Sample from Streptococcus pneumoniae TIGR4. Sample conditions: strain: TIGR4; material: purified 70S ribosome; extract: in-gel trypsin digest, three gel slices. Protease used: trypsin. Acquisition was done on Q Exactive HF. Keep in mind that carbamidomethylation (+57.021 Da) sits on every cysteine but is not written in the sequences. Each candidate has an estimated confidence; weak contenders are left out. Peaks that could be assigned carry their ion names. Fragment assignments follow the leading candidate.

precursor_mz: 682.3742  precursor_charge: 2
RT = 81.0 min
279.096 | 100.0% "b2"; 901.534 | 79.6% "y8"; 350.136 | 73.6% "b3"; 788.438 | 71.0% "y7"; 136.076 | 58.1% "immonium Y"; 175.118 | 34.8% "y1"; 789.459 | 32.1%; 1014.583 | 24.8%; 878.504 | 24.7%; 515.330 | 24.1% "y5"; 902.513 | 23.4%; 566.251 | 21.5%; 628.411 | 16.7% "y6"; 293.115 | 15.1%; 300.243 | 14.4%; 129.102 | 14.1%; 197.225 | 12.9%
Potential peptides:
- YDAIICLGAVIR | 99%
Modified residues: only the fixed ones
Calculated mass: 1362.7330 Da
Error: +0.7 ppm
Share of listed intensity explained: 71%
Bond coverage: 7 of 11
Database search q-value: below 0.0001
Neutral mass: 1362.734 Da
Order taken from the database: Y1-D2, G8-I11